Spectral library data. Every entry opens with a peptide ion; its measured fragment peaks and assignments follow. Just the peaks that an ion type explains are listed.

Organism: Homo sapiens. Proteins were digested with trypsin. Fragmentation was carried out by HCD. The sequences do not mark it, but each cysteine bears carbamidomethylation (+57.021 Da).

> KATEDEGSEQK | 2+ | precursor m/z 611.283
129.102 : 100 y1-H2O | 130.087 : 10 y1-NH3 | 147.113 : 25 y1 | 182.128 : 5 b2-H2O | 183.113 : 6 b2-NH3 | 200.139 : 17 b2 | 257.161 : 12 y2-H2O | 258.145 : 22 y2-NH3
275.171 : 14 y2 | 284.162 : 5 b3-NH3 | 339.156 : 6 y6 2+ | 545.264 : 5 b5 | 548.268 : 9 y5 | 602.279 : 16 prec-H2O 2+ | 602.774 : 17 prec-NH3 2+ | 677.309 : 8 y6
792.339 : 11 y7 | 921.381 : 9 y8 | 929.390 : 8 b9-H2O | 947.392 : 10 b9 | 1004.415 : 8 y9-H2O | 1022.428 : 37 y9 | 1076.444 : 7 y10-NH3 | 1093.467 : 35 y10
P(correct): 99%